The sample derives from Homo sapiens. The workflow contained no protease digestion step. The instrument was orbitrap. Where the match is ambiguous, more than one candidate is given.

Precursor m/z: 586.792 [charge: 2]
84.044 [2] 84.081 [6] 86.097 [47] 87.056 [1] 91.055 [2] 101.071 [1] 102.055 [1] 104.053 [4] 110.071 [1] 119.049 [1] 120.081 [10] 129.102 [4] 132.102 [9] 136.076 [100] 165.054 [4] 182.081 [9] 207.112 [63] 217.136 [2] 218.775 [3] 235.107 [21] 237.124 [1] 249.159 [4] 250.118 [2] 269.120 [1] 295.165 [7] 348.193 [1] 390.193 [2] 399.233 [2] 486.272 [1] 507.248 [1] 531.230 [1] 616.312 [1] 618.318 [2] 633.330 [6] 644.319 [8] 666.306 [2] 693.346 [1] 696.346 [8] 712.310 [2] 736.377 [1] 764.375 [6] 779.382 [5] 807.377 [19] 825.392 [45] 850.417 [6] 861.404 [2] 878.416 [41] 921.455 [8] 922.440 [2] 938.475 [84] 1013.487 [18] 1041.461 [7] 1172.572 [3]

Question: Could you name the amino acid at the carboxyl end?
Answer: Leucine or isoleucine, i.e. L/I.

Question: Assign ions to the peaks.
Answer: 84.044 = immonium E-H2O | 86.097 = immonium L/I | 87.056 = immonium N | 102.055 = immonium E | 104.053 = immonium M | 132.102 = y(1) | 136.076 = immonium Y | 207.112 = a(2) | 235.107 = b(2) | 295.165 = y(2) | 348.193 = b(3) | 399.233 = internal IER | 531.230 = internal ERMN | 616.312 = b(5)-NH3 | 633.330 = b(5) | 696.346 = y(5) | 736.377 = a(6) | 764.375 = b(6) | 807.377 = y(6)-H2O | 825.392 = y(6) | 850.417 = a(7) | 878.416 = b(7) | 921.455 = y(7)-NH3 | 938.475 = y(7) | 1172.572 = prec

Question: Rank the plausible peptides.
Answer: AYIERMNYI 99%

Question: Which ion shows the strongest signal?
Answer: At m/z 136.076 the ion is immonium Y, which denotes the immonium ion of tyrosine.

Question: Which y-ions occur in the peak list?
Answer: y1, y2, y5, y6 and y7.